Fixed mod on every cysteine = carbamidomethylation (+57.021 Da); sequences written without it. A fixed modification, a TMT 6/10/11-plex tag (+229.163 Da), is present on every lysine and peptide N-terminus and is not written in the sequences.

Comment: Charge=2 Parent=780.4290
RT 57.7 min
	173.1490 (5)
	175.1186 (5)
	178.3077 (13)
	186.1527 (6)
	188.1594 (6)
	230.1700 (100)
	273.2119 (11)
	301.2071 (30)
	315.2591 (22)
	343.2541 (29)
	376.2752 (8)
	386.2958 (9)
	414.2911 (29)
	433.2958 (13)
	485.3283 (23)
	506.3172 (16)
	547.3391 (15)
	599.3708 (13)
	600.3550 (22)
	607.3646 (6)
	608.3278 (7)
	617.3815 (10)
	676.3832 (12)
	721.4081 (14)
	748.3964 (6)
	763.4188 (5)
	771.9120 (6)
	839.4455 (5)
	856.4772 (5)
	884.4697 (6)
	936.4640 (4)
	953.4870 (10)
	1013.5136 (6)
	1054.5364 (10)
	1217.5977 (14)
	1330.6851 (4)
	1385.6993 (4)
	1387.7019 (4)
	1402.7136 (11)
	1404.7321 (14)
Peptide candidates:
1. IYTNYENGK: firm, 99%
Molecular formula: C65[13C]8H112N14[15N]2O21 | Monoisotopic mass: 1558.8397 Da | Backbone bonds with an ion: 8 of 8 | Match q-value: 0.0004 | Residues the ladder does not order: none
Peak assignments: 230.1700 is intact tag; 343.2541 is b1+; 315.2591 is a1+; 506.3172 is b2+; 547.3391 is y3+; 1217.5977 is y8+; 721.4081 is b4+; 433.2958 is y2+; 676.3832 is y4+; 1054.5364 is y7+; 953.4870 is y6+; 376.2752 is y1+; 607.3646 is b3+; 771.9120 is precursor-NH3++; 884.4697 is b5+; 1013.5136 is b6+; 856.4772 is a5+; 839.4455 is y5+; 936.4640 is y6-NH3+

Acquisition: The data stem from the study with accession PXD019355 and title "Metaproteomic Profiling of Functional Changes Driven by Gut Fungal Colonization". The sample analysed here came from Mus musculus. Recorded for this sample: material: jejunal tissue. The proteins underwent trypsin digestion. Acquired on Orbitrap Fusion Lumos with HCD.